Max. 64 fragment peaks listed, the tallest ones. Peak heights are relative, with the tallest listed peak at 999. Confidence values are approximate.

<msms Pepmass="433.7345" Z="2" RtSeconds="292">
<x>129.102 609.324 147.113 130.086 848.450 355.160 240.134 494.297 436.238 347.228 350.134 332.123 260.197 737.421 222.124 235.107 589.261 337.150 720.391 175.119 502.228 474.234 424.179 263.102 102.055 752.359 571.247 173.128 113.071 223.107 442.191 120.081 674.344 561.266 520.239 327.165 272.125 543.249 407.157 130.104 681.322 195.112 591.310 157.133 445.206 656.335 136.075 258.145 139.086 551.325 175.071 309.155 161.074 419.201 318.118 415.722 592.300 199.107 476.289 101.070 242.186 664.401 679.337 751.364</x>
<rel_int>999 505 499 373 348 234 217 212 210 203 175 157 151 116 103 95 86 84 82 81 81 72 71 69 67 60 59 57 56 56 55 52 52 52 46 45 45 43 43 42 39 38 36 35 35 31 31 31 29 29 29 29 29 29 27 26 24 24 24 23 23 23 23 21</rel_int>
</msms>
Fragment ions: 147.113 [y1 +K] | 260.197 [y2 +I] | 347.228 [y3 +S] | 494.297 [y4 +F] | 609.324 [y5 +D] | 737.421 [y6 +K] | 258.145 [b2 +EK] | 520.239 [b4 +DF] | 129.102 [y1-H2O] | 130.086 [y1-NH3] | 242.186 [y2-H2O] | 476.289 [y4-H2O] | 591.310 [y5-H2O] | 592.300 [y5-NH3] | 720.391 [y6-NH3] | 240.134 [b2-H2O] | 355.160 [b3-H2O] | 502.228 [b4-H2O] | 589.261 [b5-H2O] | 102.055 [a1] | 235.107 [internal FS] | 263.102 [internal DF] | 332.123 [internal DFS-H2O] | 350.134 [internal DFS] | 120.081 [Imm-F] | 130.104 [y1-H2O+i]
Top hit: EKDFSIK
ID confidence: 90%
Alternative assignments: EKDFSLK - 10%
These differ only by I and L, which have the same mass.
PTMs: none
Elemental formula: C39H63N9O13
Calculated mass: 865.4545 Da
Matched intensity: 68%
Bonds covered: 6 of 6
Neutral mass: 865.454 Da
Order taken from the database: none

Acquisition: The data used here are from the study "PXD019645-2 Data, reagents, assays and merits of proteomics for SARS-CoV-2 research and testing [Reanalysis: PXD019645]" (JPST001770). The protein sample was treated with trypsin for digestion. Acquisition was done on Orbitrap Fusion Lumos.